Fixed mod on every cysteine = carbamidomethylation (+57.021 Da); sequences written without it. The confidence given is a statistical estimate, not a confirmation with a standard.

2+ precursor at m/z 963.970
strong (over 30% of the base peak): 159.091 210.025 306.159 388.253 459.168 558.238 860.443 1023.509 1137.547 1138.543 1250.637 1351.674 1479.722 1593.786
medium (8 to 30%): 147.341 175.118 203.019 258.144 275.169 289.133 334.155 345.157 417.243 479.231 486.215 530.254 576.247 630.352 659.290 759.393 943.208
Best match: WFNGATLNYTENVIER, probability 0.99
Chemical formula: C87H127N23O27 | Explained intensity: 75% | From protein: Acetoacetyl-CoA synthetase (sur-5, Q21166) | Residues the ladder does not order: W1-F2, G4-A5, N12-V13, I14-E15
Fragment matches:
159.091: imm. W
175.118: y1+
306.159: a2+
334.155: b2+
417.243: y3+
558.238: b5-H2O+
576.247: b5+
630.352: y5+
659.290: b6-H2O+
759.393: y6+
860.443: y7+
1023.509: y8+
1137.547: y9+
1138.543: y9+ isotope
1250.637: y10+
1351.674: y11+
1479.722: y13+
1593.786: y14+

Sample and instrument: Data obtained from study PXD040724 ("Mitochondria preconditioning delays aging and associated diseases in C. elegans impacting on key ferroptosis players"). This sample is of Caenorhabditis elegans origin. The study asks whether mild iron depletion, through frataxin silencing or the iron chelator bipyridine, protects C. elegans against hypoxia-, age- and proteotoxicity-induced neuromuscular decline, possibly by counteracting ferroptosis. Proteomics of worm lysates was used to examine the mechanism. Sample conditions: material: whole worms; extract: tryptic digest of worm lysate. Proteins were proteolysed with trypsin. Analysis was carried out on Q Exactive.